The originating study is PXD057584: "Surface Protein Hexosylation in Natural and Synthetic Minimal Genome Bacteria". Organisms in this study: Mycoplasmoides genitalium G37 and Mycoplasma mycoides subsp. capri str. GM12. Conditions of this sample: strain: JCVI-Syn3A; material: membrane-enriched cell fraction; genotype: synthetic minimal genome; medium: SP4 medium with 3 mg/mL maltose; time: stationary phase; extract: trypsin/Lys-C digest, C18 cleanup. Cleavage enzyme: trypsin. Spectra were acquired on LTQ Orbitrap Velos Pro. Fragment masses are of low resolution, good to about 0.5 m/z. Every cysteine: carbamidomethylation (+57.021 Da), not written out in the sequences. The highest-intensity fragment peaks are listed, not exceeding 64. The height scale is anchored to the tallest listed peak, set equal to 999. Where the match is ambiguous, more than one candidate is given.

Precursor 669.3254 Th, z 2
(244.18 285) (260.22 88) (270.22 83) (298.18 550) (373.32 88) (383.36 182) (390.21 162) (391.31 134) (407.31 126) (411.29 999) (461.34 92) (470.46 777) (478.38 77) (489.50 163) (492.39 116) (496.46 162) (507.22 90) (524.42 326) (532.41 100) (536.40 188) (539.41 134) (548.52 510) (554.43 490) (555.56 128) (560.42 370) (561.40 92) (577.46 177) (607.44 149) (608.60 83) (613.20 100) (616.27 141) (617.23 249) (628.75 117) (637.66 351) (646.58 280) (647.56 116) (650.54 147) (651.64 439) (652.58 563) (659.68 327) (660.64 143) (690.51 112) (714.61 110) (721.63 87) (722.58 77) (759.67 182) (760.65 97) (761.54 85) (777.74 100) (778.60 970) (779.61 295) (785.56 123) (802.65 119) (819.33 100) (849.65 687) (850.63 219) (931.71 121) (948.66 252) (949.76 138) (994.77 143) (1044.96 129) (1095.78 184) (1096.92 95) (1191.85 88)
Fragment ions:
- 407.31: y3
- 461.34: a4
- 489.50: b4
- 532.41: a5
- 536.40: y4
- 548.52: y10++
- 560.42: b5
- 561.40: b5 iso1
- 607.44: y5
- 613.20: y11++
- 721.63: y6
- 778.60: y7
- 779.61: y7 iso1
- 785.56: b8-NH3
- 802.65: b8
- 849.65: y8
- 850.63: y8 iso1
- 931.71: b9 or y9-NH3
- 948.66: y9
- 949.76: y9 iso1
- 1095.78: y10
- 1096.92: y10 iso1
- 1191.85: b11
Rank 1: LEM(+15.99)VAGNAEIM(+15.99)K, probability 99%
PTMs: oxidation on M3 and oxidation on M11 | Calculated mass: 1336.6367 Da | Mass error: -0.3 ppm | Backbone bonds with an ion: 10 of 11 | Protein match: L-lactate dehydrogenase (ldh, P62054) | Location: 93-104 | Neutral mass: 1336.636 Da | Order not fixed by the main ion series: I10-M11